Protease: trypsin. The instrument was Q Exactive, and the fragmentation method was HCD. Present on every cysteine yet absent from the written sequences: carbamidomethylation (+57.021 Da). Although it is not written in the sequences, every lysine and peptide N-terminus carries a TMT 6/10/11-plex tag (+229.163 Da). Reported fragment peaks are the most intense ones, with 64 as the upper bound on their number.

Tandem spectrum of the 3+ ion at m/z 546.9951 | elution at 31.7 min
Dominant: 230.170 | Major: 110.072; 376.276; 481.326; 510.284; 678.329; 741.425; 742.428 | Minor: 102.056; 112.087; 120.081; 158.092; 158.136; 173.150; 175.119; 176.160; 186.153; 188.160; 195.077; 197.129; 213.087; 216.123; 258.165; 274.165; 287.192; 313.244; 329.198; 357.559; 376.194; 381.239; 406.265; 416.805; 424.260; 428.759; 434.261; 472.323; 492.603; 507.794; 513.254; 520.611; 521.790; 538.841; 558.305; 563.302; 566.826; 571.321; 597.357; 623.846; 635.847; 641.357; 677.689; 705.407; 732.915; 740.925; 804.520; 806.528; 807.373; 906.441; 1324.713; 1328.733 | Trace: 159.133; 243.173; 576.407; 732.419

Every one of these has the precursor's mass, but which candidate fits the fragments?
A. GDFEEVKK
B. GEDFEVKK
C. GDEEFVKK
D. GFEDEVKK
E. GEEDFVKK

Select D (GFEDEVKK). Compare the matched b and y ions: 7 for A, 7 for B, 5 for C, 10 for D and 5 for E.

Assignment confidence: very high
Fragment ions:
- E immonium, 102.056
- F immonium, 120.081
- cleaved tag, 230.170
- b1+, 287.192
- y1+, 376.276
- a2+, 406.265
- y3++, 416.805
- b2+, 434.261
- y4-H2O++, 472.323
- y4++, 481.326
- y5++, 538.841
- b3+, 563.302
- b7-NH3++, 623.846
- b4+, 678.329
- b5+, 807.373
- b6+, 906.441